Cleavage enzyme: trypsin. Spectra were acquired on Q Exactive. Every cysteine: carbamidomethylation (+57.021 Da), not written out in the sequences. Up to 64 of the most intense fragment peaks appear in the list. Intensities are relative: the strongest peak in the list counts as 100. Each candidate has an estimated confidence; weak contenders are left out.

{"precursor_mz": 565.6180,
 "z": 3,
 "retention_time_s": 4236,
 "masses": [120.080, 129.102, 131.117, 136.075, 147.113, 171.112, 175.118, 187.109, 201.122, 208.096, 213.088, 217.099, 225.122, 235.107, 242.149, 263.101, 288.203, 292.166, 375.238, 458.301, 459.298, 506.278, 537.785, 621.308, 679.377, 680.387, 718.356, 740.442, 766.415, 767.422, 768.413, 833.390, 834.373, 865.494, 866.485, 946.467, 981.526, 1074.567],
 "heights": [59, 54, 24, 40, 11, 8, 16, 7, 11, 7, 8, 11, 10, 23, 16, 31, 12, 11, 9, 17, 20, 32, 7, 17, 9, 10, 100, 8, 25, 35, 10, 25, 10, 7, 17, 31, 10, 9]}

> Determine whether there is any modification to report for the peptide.
Negative.

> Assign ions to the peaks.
{"y1": 175.12, "y3": 375.24, "y4": 506.28, "y5": 621.31, "y6": 718.36, "y7": 833.39, "y8": 946.47, "b2": 242.15, "b9": 1074.57, "b9++": 537.79, "b2-NH3": 225.12, "int. DP": 213.09, "int. YK": 292.17, "imm. Y": 136.08}

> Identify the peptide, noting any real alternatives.
1. LQDTYKLDPDMISR (0.99)

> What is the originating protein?
procollagen-proline 4-dioxygenase (P4ha2, A0A8I6ASK1), residues 139 to 152; the same sequence is also encoded elsewhere (other genes: 1).

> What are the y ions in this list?
y1, y3, y4, y5, y6, y7 and y8.